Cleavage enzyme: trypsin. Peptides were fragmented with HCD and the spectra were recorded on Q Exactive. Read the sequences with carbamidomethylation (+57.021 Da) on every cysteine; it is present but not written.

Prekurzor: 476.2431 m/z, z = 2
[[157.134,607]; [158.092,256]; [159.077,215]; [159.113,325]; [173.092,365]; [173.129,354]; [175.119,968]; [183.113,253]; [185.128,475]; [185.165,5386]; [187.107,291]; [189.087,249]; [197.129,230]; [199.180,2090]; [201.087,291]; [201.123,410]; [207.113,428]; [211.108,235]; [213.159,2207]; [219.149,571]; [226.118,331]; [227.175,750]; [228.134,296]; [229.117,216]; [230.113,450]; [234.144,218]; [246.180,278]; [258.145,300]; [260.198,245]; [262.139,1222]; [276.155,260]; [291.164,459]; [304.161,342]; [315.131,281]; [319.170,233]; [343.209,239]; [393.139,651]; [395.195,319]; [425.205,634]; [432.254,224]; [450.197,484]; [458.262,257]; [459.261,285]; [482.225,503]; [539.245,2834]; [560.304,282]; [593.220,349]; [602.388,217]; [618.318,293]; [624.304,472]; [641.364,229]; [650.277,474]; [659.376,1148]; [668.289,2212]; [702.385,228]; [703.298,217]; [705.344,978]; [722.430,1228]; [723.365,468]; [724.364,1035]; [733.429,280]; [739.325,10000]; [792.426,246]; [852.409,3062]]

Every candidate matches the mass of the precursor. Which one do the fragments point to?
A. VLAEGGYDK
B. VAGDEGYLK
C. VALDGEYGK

Candidate A. Matched b and y ions stand at 8 for A, 4 for B and 2 for C.

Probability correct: 99%
Peak labels:
739.325 y7
185.165 a2
852.409 y8
539.245 y5
668.289 y6
213.159 b2
262.139 y2
393.139 int GGYD
425.205 y3
157.134 int LA-CO
482.225 y4
185.128 int LA
650.277 y6-H2O
173.092 int AE-CO
201.087 int AE
315.131 int AEGG